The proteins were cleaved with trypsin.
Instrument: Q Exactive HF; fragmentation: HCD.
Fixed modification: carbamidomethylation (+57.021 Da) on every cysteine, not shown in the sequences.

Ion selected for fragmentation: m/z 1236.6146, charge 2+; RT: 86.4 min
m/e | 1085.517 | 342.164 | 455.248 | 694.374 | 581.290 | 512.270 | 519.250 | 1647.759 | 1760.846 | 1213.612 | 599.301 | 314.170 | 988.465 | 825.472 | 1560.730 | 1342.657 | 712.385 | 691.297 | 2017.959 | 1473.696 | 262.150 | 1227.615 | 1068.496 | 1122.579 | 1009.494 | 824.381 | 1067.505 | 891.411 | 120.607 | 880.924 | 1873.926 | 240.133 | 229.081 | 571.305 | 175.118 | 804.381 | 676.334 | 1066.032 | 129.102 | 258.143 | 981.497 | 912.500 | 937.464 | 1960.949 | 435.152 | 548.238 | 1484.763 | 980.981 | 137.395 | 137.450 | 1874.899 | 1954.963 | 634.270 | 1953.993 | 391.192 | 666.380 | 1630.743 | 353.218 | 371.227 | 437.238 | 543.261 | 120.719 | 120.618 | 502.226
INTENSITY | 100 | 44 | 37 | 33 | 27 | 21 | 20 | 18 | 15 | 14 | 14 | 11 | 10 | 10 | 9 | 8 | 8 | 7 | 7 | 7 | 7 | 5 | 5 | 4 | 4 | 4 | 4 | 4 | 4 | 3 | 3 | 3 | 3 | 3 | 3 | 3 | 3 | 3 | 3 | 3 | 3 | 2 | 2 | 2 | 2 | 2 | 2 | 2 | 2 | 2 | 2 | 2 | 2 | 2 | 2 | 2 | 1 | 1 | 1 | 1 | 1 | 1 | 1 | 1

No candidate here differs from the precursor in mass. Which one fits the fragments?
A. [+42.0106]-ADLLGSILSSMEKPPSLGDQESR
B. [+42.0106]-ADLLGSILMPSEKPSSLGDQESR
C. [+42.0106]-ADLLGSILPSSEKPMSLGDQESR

A = [+42.0106]-ADLLGSILSSMEKPPSLGDQESR. The number of matched b and y ions is 35 for A, 28 for B and 28 for C.

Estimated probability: 0.99
Ion assignments:
175.12 → y_1
229.08 → b_2
240.13 → internal-EK-H2O
258.14 → internal-EK
262.15 → y_2
314.17 → a_3
342.16 → b_3
371.23 → internal-LLGS
391.19 → y_3
435.15 → internal-SSME
437.24 → b_4-H2O
455.25 → b_4
502.23 → y_4-NH3
512.27 → b_5
519.25 → y_4
571.31 → a_6
581.29 → b_6-H2O
599.30 → b_6
634.27 → y_5
691.30 → y_6
712.39 → b_7
804.38 → y_7
824.38 → y_15(2+)
825.47 → b_8
880.92 → y_16(2+)
891.41 → y_8
912.50 → b_9
937.46 → y_17(2+)
980.98 → y_18(2+)
988.47 → y_9
1009.49 → y_19(2+)
1066.03 → y_20(2+)
1067.51 → y_10-H2O
1068.50 → y_10-NH3
1085.52 → y_10
1122.58 → y_21(2+)
1213.61 → y_11
1227.62 → precursor-H2O(2+)
1342.66 → y_12
1473.70 → y_13
1484.76 → b_14
1560.73 → y_14
1630.74 → y_15-NH3
1647.76 → y_15
1760.85 → y_16
1873.93 → y_17
1953.99 → b_19
1960.95 → y_18